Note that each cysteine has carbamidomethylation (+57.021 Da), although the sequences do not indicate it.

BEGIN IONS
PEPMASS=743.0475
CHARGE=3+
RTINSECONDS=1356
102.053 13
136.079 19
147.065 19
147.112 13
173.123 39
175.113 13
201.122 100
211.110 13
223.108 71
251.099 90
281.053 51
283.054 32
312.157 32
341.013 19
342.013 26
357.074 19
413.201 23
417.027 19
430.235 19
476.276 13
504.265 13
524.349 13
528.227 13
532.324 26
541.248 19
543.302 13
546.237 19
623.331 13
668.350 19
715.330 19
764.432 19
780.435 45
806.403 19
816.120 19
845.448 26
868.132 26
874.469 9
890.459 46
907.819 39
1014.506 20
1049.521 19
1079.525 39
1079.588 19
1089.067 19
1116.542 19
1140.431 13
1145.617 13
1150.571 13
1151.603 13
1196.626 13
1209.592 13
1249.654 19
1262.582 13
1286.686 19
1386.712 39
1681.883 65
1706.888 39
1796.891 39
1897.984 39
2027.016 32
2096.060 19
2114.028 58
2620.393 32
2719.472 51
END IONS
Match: LSETDPVVHVAGNEGVFEVTK (very high)
Formula: C98H155N25O34 | Monoisotopic mass: 2226.1168 Da | Mass error: +1.7 ppm | Explained intensity: 39% | Bonds covered: 12 of 20 | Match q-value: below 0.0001 | Neutral mass: 2226.121 Da
Peaks accounted for: 102.05 is imm(E) | 147.11 is y_1 | 201.12 is b_2 | 312.16 is b_3-H2O | 413.20 is b_4-H2O | 476.28 is y_4 | 528.23 is b_5-H2O | 532.32 is PVVHV internal | 546.24 is b_5 | 623.33 is y_5 | 890.46 is y_8-H2O | 1079.53 is y_10 | 1150.57 is y_11 | 1249.65 is y_12 | 1386.71 is y_13 | 1681.88 is y_16 | 1796.89 is y_17 | 1897.98 is y_18 | 2027.02 is y_19 | 2096.06 is y_20-H2O | 2114.03 is y_20

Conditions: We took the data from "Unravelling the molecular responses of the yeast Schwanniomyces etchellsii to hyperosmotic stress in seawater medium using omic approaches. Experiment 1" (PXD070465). The proteins had been digested by trypsin. Mass spectrometer used: TripleTOF 6600+.